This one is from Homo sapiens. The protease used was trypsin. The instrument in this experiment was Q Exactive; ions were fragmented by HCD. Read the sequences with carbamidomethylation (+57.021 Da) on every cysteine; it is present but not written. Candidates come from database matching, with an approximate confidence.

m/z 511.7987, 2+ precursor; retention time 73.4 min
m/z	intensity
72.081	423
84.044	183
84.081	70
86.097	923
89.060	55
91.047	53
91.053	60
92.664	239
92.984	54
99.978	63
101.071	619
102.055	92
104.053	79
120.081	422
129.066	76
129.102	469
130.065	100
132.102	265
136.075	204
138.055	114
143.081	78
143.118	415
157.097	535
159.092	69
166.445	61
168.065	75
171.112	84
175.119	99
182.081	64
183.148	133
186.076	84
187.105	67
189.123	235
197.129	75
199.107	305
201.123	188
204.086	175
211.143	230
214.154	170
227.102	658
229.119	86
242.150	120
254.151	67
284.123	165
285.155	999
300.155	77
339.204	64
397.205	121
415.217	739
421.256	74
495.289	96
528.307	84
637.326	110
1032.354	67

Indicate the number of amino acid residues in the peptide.
10 residues long.

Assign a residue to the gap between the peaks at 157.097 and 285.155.
The gap amounts to 128.058; the matching residue is glutamine (Q) at residue mass 128.059.

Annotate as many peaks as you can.
132.102 is y1 +I, 189.123 is y2 +G, 415.217 is y4 +PE, 528.307 is y5 +L, 157.097 is b2 +GV, 285.155 is b3 +Q, 495.289 is b5 +IP, 171.112 is y2-H2O, 300.155 is y3-H2O, 397.205 is y4-H2O, 129.102 is a2, 183.148 is internal IP-CO, 199.107 is internal PE-CO, 211.143 is internal IP, 214.154 is internal QI-CO, 227.102 is internal PE, 242.150 is internal QI, 284.123 is internal PEG, 339.204 is internal QIP, 72.081 is immonium V, 84.044 is immonium E-H2O, 86.097 is immonium L/I, 101.071 is immonium Q, 102.055 is immonium E

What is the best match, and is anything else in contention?
GVQIPLPEGI (99%)

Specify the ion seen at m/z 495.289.
The ion b5 gives the peak at m/z 495.289; it corresponds to the first 5 residues (GVQIP), charge 1+.

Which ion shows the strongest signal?
For m/z 285.155, the assignment is b3: the first 3 residues (GVQ), charge 1+.